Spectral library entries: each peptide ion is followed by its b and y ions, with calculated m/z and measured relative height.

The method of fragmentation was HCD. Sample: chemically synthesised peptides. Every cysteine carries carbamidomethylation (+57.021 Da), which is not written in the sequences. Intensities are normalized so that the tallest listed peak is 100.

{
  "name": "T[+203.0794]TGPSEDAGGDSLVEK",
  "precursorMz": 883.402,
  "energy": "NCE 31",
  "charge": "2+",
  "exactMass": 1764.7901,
  "mass": [147.1128, 276.1554, 375.2238, 488.3079, 575.3399, 652.3043, 680.8150, 690.3668, 731.3388, 747.3883, 804.4098, 875.4469, 990.4738, 1119.5165, 1206.5485, 1303.6012, 1360.6227],
  "h": [10, 22, 14, 1, 20, 69, 100, 5, 14, 14, 53, 48, 59, 21, 23, 15, 30],
  "label": ["y1", "y2", "y3", "y4", "y5", "y13^2", "y14^2", "y6", "y15^2", "y7", "y8", "y9", "y10", "y11", "y12", "y13", "y14"]
}

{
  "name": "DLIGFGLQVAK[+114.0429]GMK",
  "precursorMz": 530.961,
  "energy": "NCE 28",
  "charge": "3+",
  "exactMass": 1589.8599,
  "mass": [147.1128, 229.1183, 278.1533, 335.1747, 342.2024, 399.2238, 438.2420, 494.7841, 523.2948, 577.3126, 596.8290, 603.3137, 625.3397, 648.3497, 681.8818, 747.4182, 875.4767, 988.5608, 1045.5823],
  "h": [9, 61, 2, 19, 7, 3, 7, 4, 15, 15, 16, 8, 77, 37, 100, 38, 31, 4, 13],
  "label": ["y1", "b2", "y2", "y3", "b3", "b4", "y7^2", "y8^2", "y9^2", "y4", "y10^2", "b6", "y11^2", "y5", "y12^2", "y6", "y7", "y8", "y9"]
}

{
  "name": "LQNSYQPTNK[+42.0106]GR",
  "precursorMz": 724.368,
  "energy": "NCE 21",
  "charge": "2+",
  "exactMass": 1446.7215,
  "mass": [175.1190, 232.1404, 242.1499, 356.1928, 402.2459, 443.2249, 516.2889, 603.7968, 606.2882, 617.3365, 667.8260, 714.3893, 734.3468, 842.4479, 1005.5112, 1046.4901, 1092.5432, 1206.5862, 1216.5957],
  "h": [1, 7, 25, 8, 4, 9, 3, 15, 12, 2, 7, 100, 29, 34, 18, 1, 13, 35, 3],
  "label": ["y1", "y2", "b2", "b3", "y3", "b4", "y4", "y10^2", "b5", "y5", "y11^2", "y6", "b6", "y7", "y8", "b9", "y9", "y10", "b10"]
}

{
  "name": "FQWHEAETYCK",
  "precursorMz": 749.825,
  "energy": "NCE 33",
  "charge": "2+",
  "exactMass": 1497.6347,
  "mass": [147.1128, 276.1343, 307.1435, 462.2136, 470.2068, 515.2249, 519.2215, 571.2545, 599.2725, 612.2611, 676.2904, 700.2971, 728.3151, 771.3342, 799.3522, 900.3768, 928.3948, 1029.4425, 1037.4357, 1192.5059, 1223.5150, 1352.5365],
  "h": [26, 100, 88, 9, 24, 3, 41, 33, 20, 31, 7, 20, 24, 48, 14, 65, 18, 17, 65, 7, 40, 3],
  "label": ["y1", "b2", "y2", "b3", "y3", "b8^2", "y8^2", "y4", "b4", "y9^2", "y10^2", "y5", "b5", "y6", "b6", "y7", "b7", "b8", "y8", "b9", "y9", "b10"]
}

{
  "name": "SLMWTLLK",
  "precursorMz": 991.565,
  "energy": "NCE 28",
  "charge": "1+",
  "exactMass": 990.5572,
  "mass": [147.1128, 201.1234, 260.1969, 332.1638, 373.2809, 474.3286, 518.2432, 619.2908, 660.4079, 732.3749, 791.4484, 845.4590],
  "h": [13, 29, 33, 61, 67, 100, 34, 58, 61, 77, 30, 43],
  "label": ["y1", "b2", "y2", "b3", "y3", "y4", "b4", "b5", "y5", "b6", "y6", "b7"]
}

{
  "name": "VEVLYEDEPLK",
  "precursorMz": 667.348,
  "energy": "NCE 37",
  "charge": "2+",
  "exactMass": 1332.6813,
  "mass": [147.1128, 229.1183, 260.1969, 328.1867, 357.2496, 486.2922, 601.3192, 730.3618, 893.4251, 1006.5092, 1105.5775, 1234.6201],
  "h": [12, 100, 8, 18, 57, 10, 10, 11, 27, 15, 8, 1],
  "label": ["y1", "b2", "y2", "b3", "y3", "y4", "y5", "y6", "y7", "y8", "y9", "y10"]
}

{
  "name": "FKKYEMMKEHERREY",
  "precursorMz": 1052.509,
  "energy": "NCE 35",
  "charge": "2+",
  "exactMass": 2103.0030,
  "mass": [276.1707, 467.2249, 567.3289, 623.3260, 704.8267, 769.3480, 827.4120, 850.8796, 889.4275, 897.4506, 914.9271, 958.4525, 961.9718, 978.9745, 1146.5651, 1215.5901, 1352.6489],
  "h": [46, 23, 30, 75, 40, 19, 26, 26, 53, 47, 51, 28, 100, 21, 22, 33, 20],
  "label": ["b2", "y3", "b4", "y4", "y10^2", "y11^2", "b6", "y12^2", "y6", "b13^2", "y13^2", "b7", "b14^2", "y14^2", "y8", "b9", "b10"]
}

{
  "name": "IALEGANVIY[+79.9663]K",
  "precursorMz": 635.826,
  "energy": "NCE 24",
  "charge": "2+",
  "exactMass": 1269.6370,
  "mass": [147.1128, 185.1284, 298.2125, 390.1425, 427.2551, 484.2766, 487.2231, 503.2265, 543.7652, 555.3137, 579.2838, 602.2949, 669.3566, 716.3379, 768.4250, 787.3750, 844.3964, 881.5091, 973.4390, 1086.5231, 1124.5387, 1157.5602],
  "h": [7, 56, 26, 22, 26, 2, 6, 21, 98, 5, 18, 8, 2, 21, 9, 13, 100, 6, 57, 54, 2, 24],
  "label": ["y1", "b2", "b3", "y2", "b4", "b5", "y8^2", "y3", "y9^2", "b6", "y10^2", "y4", "b7", "y5", "b8", "y6", "y7", "b9", "y8", "y9", "b10", "y10"]
}

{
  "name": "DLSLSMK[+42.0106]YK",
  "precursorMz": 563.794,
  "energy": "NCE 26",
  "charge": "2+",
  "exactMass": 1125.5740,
  "mass": [147.1128, 229.1183, 310.1761, 316.1503, 406.2227, 429.2344, 449.7388, 480.2816, 506.2808, 516.2664, 611.3221, 698.3542, 811.4382, 898.4703],
  "h": [3, 36, 5, 19, 1, 1, 4, 7, 1, 2, 15, 69, 34, 100],
  "label": ["y1", "b2", "y2", "b3", "y6^2", "b4", "y7^2", "y3", "y8^2", "b5", "y4", "y5", "y6", "y7"]
}

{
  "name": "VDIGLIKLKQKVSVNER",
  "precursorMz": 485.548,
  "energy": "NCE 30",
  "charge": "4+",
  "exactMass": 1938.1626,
  "mass": [215.1026, 416.2378, 443.6051, 480.2671, 481.2998, 517.2729, 518.9945, 538.0016, 544.3146, 575.6964, 600.8566, 604.3049, 614.0387, 618.9055, 664.9041, 703.3734, 721.4461, 777.9882, 806.4988, 831.4683, 959.5269],
  "h": [21, 5, 3, 4, 9, 11, 9, 86, 5, 83, 9, 25, 100, 4, 19, 31, 15, 4, 32, 4, 2],
  "label": ["b2", "y7^2", "y11^3", "y8^2", "y12^3", "y4", "y13^3", "y14^3", "y9^2", "y15^3", "y10^2", "y5", "y16^3", "b11^2", "y11^2", "y6", "y12^2", "y13^2", "y14^2", "y7", "y8"]
}